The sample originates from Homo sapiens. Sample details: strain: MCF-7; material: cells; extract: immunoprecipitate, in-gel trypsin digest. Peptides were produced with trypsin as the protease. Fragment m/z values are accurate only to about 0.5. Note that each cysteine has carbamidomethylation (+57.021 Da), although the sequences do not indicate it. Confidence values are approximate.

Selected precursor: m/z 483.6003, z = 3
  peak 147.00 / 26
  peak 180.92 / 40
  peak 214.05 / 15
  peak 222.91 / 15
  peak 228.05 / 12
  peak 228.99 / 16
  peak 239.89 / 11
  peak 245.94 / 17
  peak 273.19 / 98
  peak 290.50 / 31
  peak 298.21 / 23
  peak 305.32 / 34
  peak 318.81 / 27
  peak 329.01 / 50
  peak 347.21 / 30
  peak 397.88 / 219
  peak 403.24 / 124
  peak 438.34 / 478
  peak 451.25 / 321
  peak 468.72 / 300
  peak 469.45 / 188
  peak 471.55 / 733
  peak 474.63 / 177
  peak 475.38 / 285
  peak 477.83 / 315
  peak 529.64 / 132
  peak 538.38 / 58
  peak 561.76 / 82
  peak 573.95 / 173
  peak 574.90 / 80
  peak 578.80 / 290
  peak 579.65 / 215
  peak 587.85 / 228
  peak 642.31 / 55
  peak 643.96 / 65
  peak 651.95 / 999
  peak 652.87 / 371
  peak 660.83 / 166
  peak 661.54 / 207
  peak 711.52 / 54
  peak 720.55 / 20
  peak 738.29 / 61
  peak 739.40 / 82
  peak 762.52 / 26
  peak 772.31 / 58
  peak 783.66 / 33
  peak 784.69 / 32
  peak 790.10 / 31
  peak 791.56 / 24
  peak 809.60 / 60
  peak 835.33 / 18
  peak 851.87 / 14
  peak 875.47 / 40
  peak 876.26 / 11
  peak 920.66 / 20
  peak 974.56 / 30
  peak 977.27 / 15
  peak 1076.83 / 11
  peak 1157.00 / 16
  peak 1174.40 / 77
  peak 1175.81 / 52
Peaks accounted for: y1 at 147.00, b9^2 at 438.34, y9^2 at 468.72, y4 at 475.38, parent-H2O^3 at 477.83, b11-NH3^2 or b11-H2O^2 at 529.64, b11^2 at 538.38, y11^2 at 561.76, b12-H2O^2 at 578.80, b12^2 at 587.85, b13^2 at 651.95, y13^2 at 660.83, b8 at 738.29, b9 at 875.47, b10 at 974.56, b12 at 1174.40
Sequence: EE[-18.0106]SGKPGAHVTVKK (confidence 55%); alternatively E[-18.0106]ESGKPGAHVTVKK (confidence 25%); alternatively EES[-18.0106]GKPGAHVTVKK (confidence 5%)
Too few site-determining ions to place the modification firmly.
Taxon: Homo sapiens